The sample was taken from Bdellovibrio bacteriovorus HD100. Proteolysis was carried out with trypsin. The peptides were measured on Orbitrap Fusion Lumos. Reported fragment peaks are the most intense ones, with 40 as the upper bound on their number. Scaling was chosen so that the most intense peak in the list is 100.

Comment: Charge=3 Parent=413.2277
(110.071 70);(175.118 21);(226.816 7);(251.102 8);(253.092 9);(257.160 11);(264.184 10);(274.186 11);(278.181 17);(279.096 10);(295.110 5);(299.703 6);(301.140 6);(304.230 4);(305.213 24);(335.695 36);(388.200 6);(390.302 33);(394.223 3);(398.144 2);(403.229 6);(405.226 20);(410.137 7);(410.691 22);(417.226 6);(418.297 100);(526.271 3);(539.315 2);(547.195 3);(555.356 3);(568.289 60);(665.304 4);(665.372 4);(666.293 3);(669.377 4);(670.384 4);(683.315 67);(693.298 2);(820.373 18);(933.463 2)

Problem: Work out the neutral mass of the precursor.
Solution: The value is 1236.661 Da, the product of (m/z − 1.00728) and 3.

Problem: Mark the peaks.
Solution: 175.118: y1 +R, 274.186: y2 +V, 405.226: y3 +M, 568.289: y4 +Y, 683.315: y5 +D, 820.373: y6 +H, 410.691: y6 2+, 418.297: b1 +[+304.2071]-L, 555.356: b2 +H, 278.181: b2 2+, 670.384: b3 +D, 335.695: b3 2+, 417.226: b4 2+ +Y, 257.160: y2-NH3, 388.200: y3-NH3, 665.304: y5-H2O, 666.293: y5-NH3, 390.302: a1, 251.102: DY-CO internal, 253.092: HD internal, 279.096: DY internal, 295.110: YM internal, 410.137: DYM internal, 547.195: HDYM internal, 110.071: immonium H, 305.213: cleaved tag

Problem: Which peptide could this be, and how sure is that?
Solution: [+304.2071]-LHDYMVR (99%)